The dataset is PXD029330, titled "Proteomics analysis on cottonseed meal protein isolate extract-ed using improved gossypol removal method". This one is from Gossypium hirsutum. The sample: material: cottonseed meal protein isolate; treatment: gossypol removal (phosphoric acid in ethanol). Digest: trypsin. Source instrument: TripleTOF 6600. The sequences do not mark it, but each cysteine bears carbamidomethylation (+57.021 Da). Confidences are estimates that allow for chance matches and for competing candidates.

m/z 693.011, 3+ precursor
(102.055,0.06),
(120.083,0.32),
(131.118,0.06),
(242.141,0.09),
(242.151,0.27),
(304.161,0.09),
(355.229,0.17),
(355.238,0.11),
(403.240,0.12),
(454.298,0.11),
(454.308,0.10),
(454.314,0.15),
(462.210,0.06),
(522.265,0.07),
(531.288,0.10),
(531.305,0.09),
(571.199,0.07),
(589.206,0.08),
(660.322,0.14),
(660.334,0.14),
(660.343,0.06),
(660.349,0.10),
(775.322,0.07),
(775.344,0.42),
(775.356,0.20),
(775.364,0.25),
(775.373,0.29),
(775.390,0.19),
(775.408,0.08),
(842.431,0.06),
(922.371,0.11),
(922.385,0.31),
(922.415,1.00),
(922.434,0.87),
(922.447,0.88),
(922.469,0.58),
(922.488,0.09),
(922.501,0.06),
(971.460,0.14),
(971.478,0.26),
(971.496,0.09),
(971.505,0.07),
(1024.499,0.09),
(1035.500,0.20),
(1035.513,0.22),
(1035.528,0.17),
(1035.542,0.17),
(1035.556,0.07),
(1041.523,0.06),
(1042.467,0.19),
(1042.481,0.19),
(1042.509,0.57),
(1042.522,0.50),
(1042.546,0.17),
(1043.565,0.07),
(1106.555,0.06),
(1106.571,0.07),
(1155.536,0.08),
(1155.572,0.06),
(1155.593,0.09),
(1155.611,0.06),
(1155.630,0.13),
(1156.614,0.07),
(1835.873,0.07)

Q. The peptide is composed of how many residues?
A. Residues: 18.

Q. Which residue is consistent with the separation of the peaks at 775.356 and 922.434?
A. The peaks are 147.078 apart, matching phenylalanine (F) with residue mass 147.068.

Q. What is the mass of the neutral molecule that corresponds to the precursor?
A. (m/z − 1.00728) × 3 = 2076.011 Da.

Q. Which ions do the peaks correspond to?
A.
304.161 y(2)
531.288 y(4)
660.334 y(5)
775.356 y(6)
922.434 y(7)
1035.513 y(8)
1106.555 y(9)
1835.873 y(16)
242.151 b(2)
355.238 b(3)
454.298 b(4)
842.431 b(8)
971.460 b(9)
1042.509 b(10)
1155.593 b(11)
1024.499 b(10)-H2O
102.055 Imm-E
120.083 Imm-F

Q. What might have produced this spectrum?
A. IQIVSEN[+0.9840]GEAIFDEQVER
Est. probability: 0.90

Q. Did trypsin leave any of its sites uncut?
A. None present.

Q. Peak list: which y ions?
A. y2, y4, y5, y6, y7, y8, y9 and y16.

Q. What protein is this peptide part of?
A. Legumin B (LEGB, P09800), residues 415 to 432 (other genes whose proteins hold it: 2).